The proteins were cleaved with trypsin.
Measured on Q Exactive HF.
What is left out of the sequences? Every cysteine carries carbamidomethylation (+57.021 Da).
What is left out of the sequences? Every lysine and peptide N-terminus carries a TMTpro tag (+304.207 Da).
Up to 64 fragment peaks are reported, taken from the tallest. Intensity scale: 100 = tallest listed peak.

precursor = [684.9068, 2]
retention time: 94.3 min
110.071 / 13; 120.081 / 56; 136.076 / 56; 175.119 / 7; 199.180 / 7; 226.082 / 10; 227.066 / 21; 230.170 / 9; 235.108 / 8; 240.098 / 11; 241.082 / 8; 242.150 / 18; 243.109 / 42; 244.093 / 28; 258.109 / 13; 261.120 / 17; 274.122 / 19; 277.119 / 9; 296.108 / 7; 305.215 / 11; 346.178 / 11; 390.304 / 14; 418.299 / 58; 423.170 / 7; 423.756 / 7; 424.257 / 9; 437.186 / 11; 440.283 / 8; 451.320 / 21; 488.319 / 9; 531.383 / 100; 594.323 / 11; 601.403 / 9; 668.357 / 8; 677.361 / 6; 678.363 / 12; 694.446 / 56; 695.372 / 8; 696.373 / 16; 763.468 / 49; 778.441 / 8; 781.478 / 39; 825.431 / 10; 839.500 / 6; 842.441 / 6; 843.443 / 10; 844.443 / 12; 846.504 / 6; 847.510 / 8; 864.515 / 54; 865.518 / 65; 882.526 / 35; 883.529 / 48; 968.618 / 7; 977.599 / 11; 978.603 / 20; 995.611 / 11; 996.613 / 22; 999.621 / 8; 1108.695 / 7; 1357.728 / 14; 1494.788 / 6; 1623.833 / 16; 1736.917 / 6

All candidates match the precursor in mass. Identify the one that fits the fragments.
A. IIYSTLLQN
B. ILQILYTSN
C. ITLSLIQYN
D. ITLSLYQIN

A, which is IIYSTLLQN. The b and y ions that match come to 8 for A, 2 for B, 1 for C and 2 for D.

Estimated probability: 99%
Assigned peaks: 136.076 [imm(Y)] | 242.150 [internal LQ] | 243.109 [y2-H2O] | 244.093 [y2-NH3] | 261.120 [y2] | 305.215 [cleaved tag] | 390.304 [a1] | 418.299 [b1] | 531.383 [b2] | 694.446 [b3] | 763.468 [b4-H2O] | 781.478 [b4] | 864.515 [b5-H2O] | 882.526 [b5] | 977.599 [b6-H2O] | 995.611 [b6] | 1108.695 [b7]